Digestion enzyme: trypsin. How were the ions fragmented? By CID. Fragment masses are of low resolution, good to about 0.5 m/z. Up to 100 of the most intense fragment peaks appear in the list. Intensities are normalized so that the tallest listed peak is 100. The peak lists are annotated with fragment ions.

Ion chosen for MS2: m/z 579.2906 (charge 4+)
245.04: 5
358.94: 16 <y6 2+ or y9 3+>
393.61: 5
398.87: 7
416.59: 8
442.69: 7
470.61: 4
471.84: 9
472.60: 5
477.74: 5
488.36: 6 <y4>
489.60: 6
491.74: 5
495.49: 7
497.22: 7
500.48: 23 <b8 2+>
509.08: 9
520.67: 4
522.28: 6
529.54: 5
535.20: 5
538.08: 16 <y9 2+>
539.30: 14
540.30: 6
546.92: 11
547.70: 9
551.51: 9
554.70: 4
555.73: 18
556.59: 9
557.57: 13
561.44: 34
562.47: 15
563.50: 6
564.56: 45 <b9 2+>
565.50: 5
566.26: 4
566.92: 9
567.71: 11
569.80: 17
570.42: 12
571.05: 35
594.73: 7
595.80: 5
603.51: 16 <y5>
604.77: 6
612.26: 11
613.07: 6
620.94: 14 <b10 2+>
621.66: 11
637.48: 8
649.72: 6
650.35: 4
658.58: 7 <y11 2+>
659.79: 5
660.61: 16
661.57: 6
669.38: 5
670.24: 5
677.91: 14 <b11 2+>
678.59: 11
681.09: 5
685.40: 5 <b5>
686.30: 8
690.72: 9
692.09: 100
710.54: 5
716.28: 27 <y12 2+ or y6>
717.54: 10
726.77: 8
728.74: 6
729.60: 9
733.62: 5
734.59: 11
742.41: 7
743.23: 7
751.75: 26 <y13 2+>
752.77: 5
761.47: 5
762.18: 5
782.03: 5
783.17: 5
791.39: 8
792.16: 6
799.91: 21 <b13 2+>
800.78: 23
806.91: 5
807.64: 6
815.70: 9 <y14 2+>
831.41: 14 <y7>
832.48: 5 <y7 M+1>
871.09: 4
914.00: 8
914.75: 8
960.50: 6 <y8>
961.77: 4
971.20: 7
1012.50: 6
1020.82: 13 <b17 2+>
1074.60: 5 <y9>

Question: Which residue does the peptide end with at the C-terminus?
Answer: Lysine (K)

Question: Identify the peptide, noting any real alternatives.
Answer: HKYQQQADQLNEDLDNVKK, probability 0.99

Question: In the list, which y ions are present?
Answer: y4, y5, y7, y8, y9, y11, y13 and y14.

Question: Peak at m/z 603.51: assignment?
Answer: m/z 603.51 = y5; the last 5 residues (DNVKK), charge 1+.